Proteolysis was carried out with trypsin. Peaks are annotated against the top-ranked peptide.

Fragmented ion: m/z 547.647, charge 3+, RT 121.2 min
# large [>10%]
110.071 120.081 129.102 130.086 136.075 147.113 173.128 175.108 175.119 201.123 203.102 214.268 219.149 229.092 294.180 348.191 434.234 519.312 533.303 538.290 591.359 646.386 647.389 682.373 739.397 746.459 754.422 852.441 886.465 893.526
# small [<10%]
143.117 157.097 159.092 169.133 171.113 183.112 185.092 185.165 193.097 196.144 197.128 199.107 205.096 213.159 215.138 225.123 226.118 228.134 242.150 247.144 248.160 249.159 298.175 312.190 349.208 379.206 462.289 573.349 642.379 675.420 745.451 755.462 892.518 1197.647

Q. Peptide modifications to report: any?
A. No.

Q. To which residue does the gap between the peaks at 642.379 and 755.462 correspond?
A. The separation is 113.083, consistent with leucine or isoleucine (L/I) at residue mass 113.084.

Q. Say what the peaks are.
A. 120.081 imm(F), 129.102 y1-H2O, 130.086 y1-NH3, 136.075 imm(Y), 147.113 y1, 175.108 y3 2+, 185.092 b2-H2O, 203.102 b2, 248.160 y2, 294.180 int(PTL-H2O), 298.175 b3-H2O, 312.190 int(PTL), 349.208 y3, 462.289 y4, 519.312 y5, 642.379 b6, 682.373 y6, 739.397 y7, 755.462 b7, 886.465 y8, 1197.647 y11

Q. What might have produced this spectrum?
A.
1) TTLKPTLFGYGLTTK, 0.99